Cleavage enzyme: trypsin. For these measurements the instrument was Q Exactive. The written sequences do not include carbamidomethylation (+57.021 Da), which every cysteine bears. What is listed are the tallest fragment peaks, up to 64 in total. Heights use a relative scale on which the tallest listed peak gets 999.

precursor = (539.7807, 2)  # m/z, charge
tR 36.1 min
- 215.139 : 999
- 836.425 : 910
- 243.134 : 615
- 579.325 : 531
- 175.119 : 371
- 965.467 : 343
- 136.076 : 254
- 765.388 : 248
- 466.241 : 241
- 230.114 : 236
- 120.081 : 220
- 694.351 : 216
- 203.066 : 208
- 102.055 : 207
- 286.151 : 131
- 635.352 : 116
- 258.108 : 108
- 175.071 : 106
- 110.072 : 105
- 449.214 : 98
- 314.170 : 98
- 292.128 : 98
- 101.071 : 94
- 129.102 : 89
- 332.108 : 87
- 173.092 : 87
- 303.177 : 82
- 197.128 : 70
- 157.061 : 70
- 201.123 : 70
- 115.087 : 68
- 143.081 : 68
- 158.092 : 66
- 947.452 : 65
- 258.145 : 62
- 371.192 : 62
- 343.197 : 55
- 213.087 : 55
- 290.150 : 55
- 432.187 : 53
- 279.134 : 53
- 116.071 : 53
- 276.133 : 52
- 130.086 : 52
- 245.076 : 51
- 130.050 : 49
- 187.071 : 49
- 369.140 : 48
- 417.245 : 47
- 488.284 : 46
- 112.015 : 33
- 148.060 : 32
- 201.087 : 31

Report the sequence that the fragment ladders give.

The uncharged mass of the precursor at m/z 539.7807 (2+) is 1077.547 Da.

Reading from the C-terminal end, the y series starts at water plus a proton (19.018):
y1 175.119: +156.101 = R
y2 303.177: +128.058 = Q
y3 466.241: +163.064 = Y
y4 579.325: +113.084 = L/I
y5 694.351: +115.026 = D
y6 765.388: +71.037 = A
y7 836.425: +71.037 = A
y8 965.467: +129.042 = E
Intact peptide (MH+) less the final y ion: 113.09 = L/I

Reading from the N-terminal end, the b series starts at a proton (1.007):
b2 243.134: +242.127 = perhaps E + L/I, or K + N (order unknown)
b3 314.170: +71.036 = A

Spectrum assigned to IEAADIYQR (calc. 1077.545 Da). Note that the steps do not separate L from I.

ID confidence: 0.99
Peaks accounted for: 101.071 Imm-Q | 102.055 Imm-E | 115.087 internal AA-CO | 136.076 Imm-Y | 143.081 internal AA | 158.092 y1-NH3 | 173.092 internal EA-CO | 175.119 y1 | 187.071 internal AD | 201.087 internal EA | 215.139 a2 | 243.134 b2 | 258.108 internal AAD | 286.151 y2-NH3 | 292.128 internal YQ | 303.177 y2 | 314.170 b3 | 371.192 internal AADI | 449.214 y3-NH3 | 466.241 y3 | 579.325 y4 | 694.351 y5 | 765.388 y6 | 836.425 y7 | 947.452 y8-H2O | 965.467 y8
Probable co-eluting peptide: SDEIFAAAQK (2+, m/z 540.27): 203.066 b2 | 332.108 b3 | 417.245 y4 | 488.284 y5 | 635.352 y6